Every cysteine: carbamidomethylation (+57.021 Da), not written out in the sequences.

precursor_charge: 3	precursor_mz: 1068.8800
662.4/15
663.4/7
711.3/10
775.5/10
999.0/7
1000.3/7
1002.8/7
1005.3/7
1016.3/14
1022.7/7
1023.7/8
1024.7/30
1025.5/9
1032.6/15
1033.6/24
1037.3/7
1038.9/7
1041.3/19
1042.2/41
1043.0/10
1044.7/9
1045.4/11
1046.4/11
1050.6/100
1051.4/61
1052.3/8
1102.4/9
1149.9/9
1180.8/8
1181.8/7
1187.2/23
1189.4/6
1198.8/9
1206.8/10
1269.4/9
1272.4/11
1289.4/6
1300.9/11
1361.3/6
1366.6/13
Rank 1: ITAVVADAEDNVFEGLTDLQQSLLGMLWR [possible, 60%] or something unlisted [possible, 40%]
Observed mass: 3203.618 Da
Fragment annotation:
mz,ion
662.4,y5+
1366.6,b26++
1272.4,b24++
1300.9,b25++
1206.8,b23-H2O++
775.5,y6+
1198.8,b12+
1044.7,y18-H2O++
663.4,y5+ M+1
1361.3,y24++

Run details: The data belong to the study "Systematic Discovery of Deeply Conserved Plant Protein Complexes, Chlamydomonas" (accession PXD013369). Species: Chlamydomonas reinhardtii. Conditions of this sample: run type: fraction series; strain: UTEX 2337 (cell wall-less); material: whole cells; extract: nuclear extract (CelLytic PN kit); method: size exclusion fractionation (BioSep-SEC-s4000), Orbitrap Fusion; fraction: 27. Enzyme used for proteolysis: trypsin. Fragment m/z values are accurate only to about 0.5.